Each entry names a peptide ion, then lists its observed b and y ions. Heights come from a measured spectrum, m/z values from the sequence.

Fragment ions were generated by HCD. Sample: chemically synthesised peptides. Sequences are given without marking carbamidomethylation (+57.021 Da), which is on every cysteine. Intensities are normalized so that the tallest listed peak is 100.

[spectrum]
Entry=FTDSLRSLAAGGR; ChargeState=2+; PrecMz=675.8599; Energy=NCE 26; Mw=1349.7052
mz,rel. int. [%],ion
175.119,10,y1
249.123,4,b2
289.162,3,y3
360.199,5,y4
364.150,2,b3
431.236,5,y5
450.772,4,y9^2
451.182,2,b4
494.288,100,y10^2
551.802,8,y11^2
602.326,2,y12^2
631.352,11,y7
720.367,5,b6
920.484,2,b8
991.521,3,b9
1062.558,4,b10
1119.579,3,b11
1176.601,4,b12

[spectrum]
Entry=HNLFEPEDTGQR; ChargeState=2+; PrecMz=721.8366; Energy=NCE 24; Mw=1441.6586
mz,rel. int. [%],ion
175.119,5,y1
252.109,99,b2
360.199,2,y3
365.193,45,b3
401.688,2,y7^2
461.247,48,y4
491.717,1,b8^2
512.262,27,b4
539.744,2,y9^2
576.274,6,y5
596.286,2,y10^2
641.304,60,b5
653.307,8,y11^2
705.316,3,y6
802.369,100,y7
867.400,4,b7
931.412,41,y8
982.427,25,b8
1078.480,69,y9
1083.474,1,b9
1191.564,71,y10
1268.554,2,b11
1305.607,39,y11

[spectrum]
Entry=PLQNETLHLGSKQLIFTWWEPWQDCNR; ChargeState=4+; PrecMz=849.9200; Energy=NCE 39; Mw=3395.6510
mz,rel. int. [%],ion
175.119,27,y1
211.144,34,b2
225.100,3,y3^2
289.162,7,y2
339.203,29,b3
439.682,4,y6^2
449.193,55,y3
453.246,8,b4
467.243,7,b8^2
488.209,23,y7^2
552.296,3,b10^2
564.219,24,y4
582.288,12,b5
659.859,4,b12^2
692.278,36,y5
723.889,4,b13^2
780.431,7,b14^2
796.420,5,b7
836.973,4,b15^2
878.357,28,y6
902.467,2,b22^3
933.479,10,b8
975.410,100,y7
1046.563,9,b9
1103.584,4,b10
1104.453,14,y8
1290.532,10,y9

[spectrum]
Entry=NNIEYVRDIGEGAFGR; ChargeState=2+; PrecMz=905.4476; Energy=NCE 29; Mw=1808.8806
mz,rel. int. [%],ion
175.119,24,y1
229.093,54,b2
232.140,8,y2
342.177,29,b3
379.209,7,y3
471.220,17,b4
507.267,61,y5
634.283,6,b5
670.341,63,y12^2
693.331,22,y7
734.863,8,y13^2
791.405,6,y14^2
806.416,100,y8
848.426,6,y15^2
889.453,11,b7
921.442,28,y9
1004.480,75,b8
1117.564,10,b9
1174.585,5,b10
1303.628,44,b11
1431.686,12,b13
1578.755,4,b14
1635.776,12,b15

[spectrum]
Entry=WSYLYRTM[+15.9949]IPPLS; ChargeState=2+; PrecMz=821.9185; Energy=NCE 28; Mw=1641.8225
mz,rel. int. [%],ion
274.119,3,b2
316.187,8,y3
413.239,100,y4
437.182,4,b3
550.266,3,b4
559.260,2,b8^2
615.802,5,b9^2
664.329,13,b10^2
712.855,10,b11^2
769.397,7,b12^2
869.430,3,b6
930.508,5,y8
1093.571,10,y9
1117.514,4,b8
1206.655,4,y10
1230.598,57,b9
1369.718,4,y11
1456.750,3,y12

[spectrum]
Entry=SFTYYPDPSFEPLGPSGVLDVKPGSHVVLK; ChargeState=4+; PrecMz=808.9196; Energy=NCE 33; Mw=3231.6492
mz,rel. int. [%],ion
147.113,11,y1
235.108,47,b2
260.197,18,y2
336.155,45,b3
359.265,20,y3
418.753,15,y8^2
458.334,6,y4
482.801,7,y9^2
483.293,6,y14^3
499.219,17,b4
532.335,13,y10^2
544.654,9,y16^3
563.661,4,y17^3
589.848,3,y11^2
595.393,2,y5
633.707,39,y19^3
646.390,8,y12^2
662.282,18,b5
682.425,1,y6
695.924,3,y13^2
724.435,9,y14^2
759.335,2,b6
767.951,10,y15^2
787.106,12,y23^3
816.478,44,y16^2
836.499,84,y8
844.988,77,y17^2
857.799,4,y25^3
874.362,3,b7
901.530,15,y18^2
912.153,5,y26^3
950.057,100,y19^2
964.594,16,y9
971.415,3,b8
1014.578,7,y20^2
1058.447,5,b9
1063.662,17,y10
1088.112,3,y21^2
1131.628,2,y22^2
1178.689,12,y11
1180.155,5,y23^2
1205.515,3,b10
1291.773,10,y12
1334.558,5,b11
1447.863,2,y14
1534.895,1,y15
1631.948,2,y16
1688.969,2,y17

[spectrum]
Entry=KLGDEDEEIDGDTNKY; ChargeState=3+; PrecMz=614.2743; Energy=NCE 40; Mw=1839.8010
mz,rel. int. [%],ion
182.081,100,y1
242.186,17,b2
299.208,11,b3
310.176,71,y2
414.235,33,b4
424.219,26,y3
525.267,40,y4
543.277,27,b5
640.294,32,y5
658.304,79,b6
697.315,38,y6
787.347,69,b7
812.342,55,y7
916.389,92,b8
925.426,5,y8
1144.500,4,b10

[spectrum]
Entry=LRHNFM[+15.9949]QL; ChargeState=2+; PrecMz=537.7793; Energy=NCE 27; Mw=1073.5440
mz,rel. int. [%],ion
132.102,8,y1
260.160,12,y2
270.192,17,b2
334.685,14,b5^2
407.196,7,y3
407.251,11,b3
408.203,33,b6^2
472.232,100,b7^2
481.237,16,y7^2
521.294,17,b4
668.363,27,b5
805.366,11,y6
815.398,46,b6
943.457,15,b7

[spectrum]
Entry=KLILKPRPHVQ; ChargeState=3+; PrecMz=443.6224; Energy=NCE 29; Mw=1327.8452
mz,rel. int. [%],ion
147.076,100,y1
242.186,13,b2
246.145,11,y2
355.270,3,b3
367.209,3,y6^2
431.256,10,y7^2
468.354,3,b4
480.257,3,y4
487.798,10,y8^2
542.361,27,b9^2
544.340,68,y9^2
591.895,13,b10^2
733.410,25,y6
861.505,4,y7
974.589,3,y8

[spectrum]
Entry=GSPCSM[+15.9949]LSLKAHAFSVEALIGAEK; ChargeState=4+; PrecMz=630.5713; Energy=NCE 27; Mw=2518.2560
mz,rel. int. [%],ion
145.061,20,b2
147.113,19,y1
259.153,6,y5^2
276.155,8,y2
315.695,7,y6^2
347.193,4,y3
404.214,59,y4
415.735,4,y8^2
517.298,54,y5
617.838,4,y12^2
630.382,28,y6
686.367,3,y13^2
701.419,41,y7
748.710,3,b22^3
752.358,3,b14^2
760.057,16,y21^3
792.408,100,y22^3
830.462,45,y8
909.929,8,b17^2
929.530,10,y9
945.448,14,b18^2
1001.990,7,b19^2
1016.562,18,y10
1059.567,4,y20^2
1163.631,5,y11
1234.668,4,y12

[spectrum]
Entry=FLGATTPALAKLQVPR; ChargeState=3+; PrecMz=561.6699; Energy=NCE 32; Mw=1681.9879
mz,rel. int. [%],ion
175.119,19,y1
261.160,32,b2
272.172,13,y2
318.181,12,b3
462.803,5,y8^2
499.299,5,y4
546.848,78,y10^2
597.372,14,y11^2
612.383,20,y5
647.896,14,y12^2
683.414,14,y13^2
711.925,100,y14^2
740.478,12,y6
768.467,6,y15^2
811.515,23,y7
924.599,15,y8
1092.689,48,y10

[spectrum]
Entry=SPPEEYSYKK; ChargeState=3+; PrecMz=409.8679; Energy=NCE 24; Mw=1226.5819
mz,rel. int. [%],ion
147.113,5,y1
185.092,14,b2
263.155,1,y4^2
275.208,2,y2
282.145,1,b3
344.687,3,y5^2
409.208,4,y6^2
438.271,2,y3
473.729,2,y7^2
522.256,100,y8^2
525.303,4,y4
540.230,2,b5
570.782,9,y9^2
688.366,3,y5
817.409,7,y6
946.452,5,y7

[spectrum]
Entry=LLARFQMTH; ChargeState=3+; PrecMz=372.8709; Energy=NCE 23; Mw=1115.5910
mz,rel. int. [%],ion
129.066,1,y2^2
156.077,36,y1
227.175,5,b2
227.660,1,b4^2
257.124,7,y2
298.213,1,b3
332.150,1,y5^2
365.224,1,b6^2
388.165,2,y3
410.200,2,y6^2
445.719,100,y7^2
454.314,1,b4
502.261,75,y8^2
516.224,1,y4
601.382,1,b5
663.292,2,y5
729.441,1,b6
819.393,1,y6
860.481,1,b7
890.430,1,y7